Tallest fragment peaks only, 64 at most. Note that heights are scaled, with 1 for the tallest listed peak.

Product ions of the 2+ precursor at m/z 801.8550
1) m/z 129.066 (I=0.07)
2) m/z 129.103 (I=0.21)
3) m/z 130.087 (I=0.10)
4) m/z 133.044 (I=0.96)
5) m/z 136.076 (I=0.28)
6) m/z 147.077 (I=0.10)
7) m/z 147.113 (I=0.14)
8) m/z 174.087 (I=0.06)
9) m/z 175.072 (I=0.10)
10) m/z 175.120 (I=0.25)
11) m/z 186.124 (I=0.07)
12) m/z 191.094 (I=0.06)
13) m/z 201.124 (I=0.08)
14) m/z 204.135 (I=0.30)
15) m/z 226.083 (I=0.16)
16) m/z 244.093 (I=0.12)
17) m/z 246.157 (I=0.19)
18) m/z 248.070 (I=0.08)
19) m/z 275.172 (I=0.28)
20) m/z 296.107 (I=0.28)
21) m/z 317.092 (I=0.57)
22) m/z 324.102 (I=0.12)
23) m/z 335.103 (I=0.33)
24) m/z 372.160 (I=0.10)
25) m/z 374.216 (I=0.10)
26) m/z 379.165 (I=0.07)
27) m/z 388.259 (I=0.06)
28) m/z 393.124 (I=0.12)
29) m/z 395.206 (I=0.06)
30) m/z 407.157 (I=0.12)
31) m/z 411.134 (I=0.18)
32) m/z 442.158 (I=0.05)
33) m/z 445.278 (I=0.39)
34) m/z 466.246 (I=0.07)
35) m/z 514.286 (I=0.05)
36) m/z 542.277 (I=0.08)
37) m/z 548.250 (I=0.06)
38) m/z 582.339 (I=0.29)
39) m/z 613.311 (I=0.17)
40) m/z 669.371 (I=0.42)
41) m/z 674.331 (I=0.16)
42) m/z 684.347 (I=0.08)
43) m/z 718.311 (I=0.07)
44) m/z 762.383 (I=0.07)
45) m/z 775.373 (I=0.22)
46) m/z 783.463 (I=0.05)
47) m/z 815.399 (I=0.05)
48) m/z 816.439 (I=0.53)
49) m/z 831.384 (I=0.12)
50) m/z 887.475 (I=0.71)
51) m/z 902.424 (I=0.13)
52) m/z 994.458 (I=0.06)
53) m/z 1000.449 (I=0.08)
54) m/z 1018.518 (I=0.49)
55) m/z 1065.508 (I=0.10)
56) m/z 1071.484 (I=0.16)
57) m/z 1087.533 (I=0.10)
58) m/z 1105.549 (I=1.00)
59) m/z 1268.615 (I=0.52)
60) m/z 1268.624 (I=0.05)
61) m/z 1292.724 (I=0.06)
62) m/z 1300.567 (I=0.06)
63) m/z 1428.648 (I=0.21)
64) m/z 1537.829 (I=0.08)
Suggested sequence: SSC(+57.02)YSMAFSHGLAGK (0.99)
Elemental formula: C68H103N19O22S2
Calculated mass: 1601.6966 Da
Error: -0.7 ppm
Bonds covered: 13 of 14
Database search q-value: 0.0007
Species: Streptomyces rimosus
Order not fixed by the main ion series: none
Peak assignments: 147.113 -> y1; 204.135 -> y2; 275.172 -> y3; 388.259 -> y4; 445.278 -> y5; 582.339 -> y6; 669.371 -> y7; 816.439 -> y8; 887.475 -> y9; 1018.518 -> y10; 1105.549 -> y11; 1268.615 -> y12; 1428.648 -> y13; 175.072 -> b2; 335.103 -> b3; 129.103 -> y1-H2O; 130.087 -> y1-NH3; 186.124 -> y2-H2O; 1087.533 -> y11-H2O; 317.092 -> b3-H2O; 147.077 -> a2; 129.066 -> int(AG); 248.070 -> int(SC(+57.02)); 296.107 -> int(C(+57.02)Y-CO); 324.102 -> int(C(+57.02)Y); 393.124 -> int(SC(+57.02)Y-H2O); 395.206 -> int(SHGL); 411.134 -> int(SC(+57.02)Y); 133.044 -> imm. C(cam); 136.076 -> imm. Y

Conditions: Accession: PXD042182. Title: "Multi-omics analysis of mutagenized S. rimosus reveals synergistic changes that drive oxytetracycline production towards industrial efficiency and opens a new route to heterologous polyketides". The sample material stems from Streptomyces rimosus subsp. rimosus. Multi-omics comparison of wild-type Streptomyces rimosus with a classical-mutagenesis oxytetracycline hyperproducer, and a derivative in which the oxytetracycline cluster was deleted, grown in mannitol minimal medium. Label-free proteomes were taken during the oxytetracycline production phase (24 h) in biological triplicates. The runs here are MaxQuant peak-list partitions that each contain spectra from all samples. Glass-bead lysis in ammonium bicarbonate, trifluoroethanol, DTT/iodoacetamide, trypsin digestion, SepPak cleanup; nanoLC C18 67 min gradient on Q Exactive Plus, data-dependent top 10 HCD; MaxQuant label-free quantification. Conditions of this sample: material: cells. Digest: trypsin. Multiply charged fragments may be listed at their singly charged m/z, since the data were charge-deconvoluted.